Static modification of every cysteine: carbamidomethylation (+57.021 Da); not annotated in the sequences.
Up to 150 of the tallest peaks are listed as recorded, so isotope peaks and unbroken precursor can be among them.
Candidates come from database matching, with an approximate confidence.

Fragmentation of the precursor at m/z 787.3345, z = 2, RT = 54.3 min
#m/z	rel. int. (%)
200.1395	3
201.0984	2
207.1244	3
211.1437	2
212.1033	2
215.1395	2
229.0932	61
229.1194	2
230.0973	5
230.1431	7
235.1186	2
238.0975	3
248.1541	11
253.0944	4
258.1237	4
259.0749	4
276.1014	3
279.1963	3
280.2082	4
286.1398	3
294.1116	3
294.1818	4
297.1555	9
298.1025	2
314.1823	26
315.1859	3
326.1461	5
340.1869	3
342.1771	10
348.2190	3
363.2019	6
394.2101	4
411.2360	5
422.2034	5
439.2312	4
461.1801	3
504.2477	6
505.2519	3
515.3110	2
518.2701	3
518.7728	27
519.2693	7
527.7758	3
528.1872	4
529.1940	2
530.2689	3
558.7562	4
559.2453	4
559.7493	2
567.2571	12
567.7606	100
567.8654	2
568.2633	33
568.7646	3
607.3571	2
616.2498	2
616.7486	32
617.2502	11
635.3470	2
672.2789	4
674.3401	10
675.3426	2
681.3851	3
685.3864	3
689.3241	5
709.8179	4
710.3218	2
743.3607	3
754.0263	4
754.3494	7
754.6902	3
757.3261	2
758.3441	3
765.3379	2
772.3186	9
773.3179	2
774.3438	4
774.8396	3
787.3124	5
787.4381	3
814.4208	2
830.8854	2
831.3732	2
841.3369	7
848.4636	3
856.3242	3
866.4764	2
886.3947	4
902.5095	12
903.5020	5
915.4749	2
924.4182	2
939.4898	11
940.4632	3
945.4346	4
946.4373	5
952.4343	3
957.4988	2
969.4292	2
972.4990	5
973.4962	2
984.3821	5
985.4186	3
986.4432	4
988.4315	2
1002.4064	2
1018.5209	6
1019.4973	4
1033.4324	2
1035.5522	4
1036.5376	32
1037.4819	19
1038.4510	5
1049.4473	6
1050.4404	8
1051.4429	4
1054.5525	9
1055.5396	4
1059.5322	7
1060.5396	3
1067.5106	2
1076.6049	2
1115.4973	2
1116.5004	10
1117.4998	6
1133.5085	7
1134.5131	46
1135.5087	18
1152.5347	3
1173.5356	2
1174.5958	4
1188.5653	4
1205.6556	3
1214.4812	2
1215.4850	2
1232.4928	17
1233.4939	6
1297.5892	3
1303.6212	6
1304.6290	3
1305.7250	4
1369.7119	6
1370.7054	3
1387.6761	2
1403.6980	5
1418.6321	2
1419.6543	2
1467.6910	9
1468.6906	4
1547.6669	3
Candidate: GGNLPPVS[Phospho]PNDS[Phospho]GAK[Label:2H(4)]
Conf.: 99%
Other possibilities: nothing close
PTMs: phosphorylation on S8, phosphorylation on S12 and a SILAC label on K15
Monoisotopic mass: 1572.6524 Da
Explained intensity: 46%
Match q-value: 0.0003
From protein: Protein TASOR (TASOR, Q9UK61)
Protein positions: 1096-1110
Protein's organism: Homo sapiens
Neutral mass: 1572.654 Da
Order not fixed by the main ion series: G1-N3, P6-V7, P9-S12, G13-K15
Fragment annotation: 201.0984 a3, 229.0932 b3, 230.0973 b3 M+1, 279.1963 y3, 294.1818 internal PPV, 314.1823 a4, 315.1859 a4 M+1, 342.1771 b4, 348.2190 y4-H3PO4, 411.2360 a5, 422.2034 b5-NH3, 439.2312 b5, 461.1801 internal PPVS[Phospho], 518.2701 b6-H2O, 567.7606 y11-H3PO4²⁺, 568.2633 y11-H3PO4²⁺ M+1, 568.7646 y11-H3PO4²⁺ M+2, 607.3571 a7, 616.7486 y11²⁺, 617.2502 y11²⁺ M+1, 635.3470 b7, 672.2789 internal PPVS[Phospho]PN, 674.3401 y7-H3PO4, 675.3426 y7-H3PO4 M+1, 772.3186 y7, 773.3179 y7 M+1, 841.3369 y8-H3PO4, 915.4749 b10-H3PO4, 1134.5131 y11-H3PO4, 1135.5087 y11-H3PO4 M+1, 1214.4812 y11-H2O, 1215.4850 y11-H2O M+1, 1232.4928 y11, 1233.4939 y11 M+1

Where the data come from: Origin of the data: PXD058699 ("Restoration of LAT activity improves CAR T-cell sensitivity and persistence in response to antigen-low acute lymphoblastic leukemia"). Sample organism: Homo sapiens. Experimental condition: strain: Jurkat (CD22BBz CAR clone) co-incubated with NALM6; material: cells; time: 15 min co-incubation; extract: phosphopeptides (TiO2 and Fe-NTA enrichment); fraction: high pH fraction 5. Enzyme: trypsin. The spectra come from Q Exactive HF-X, and fragmentation was by HCD.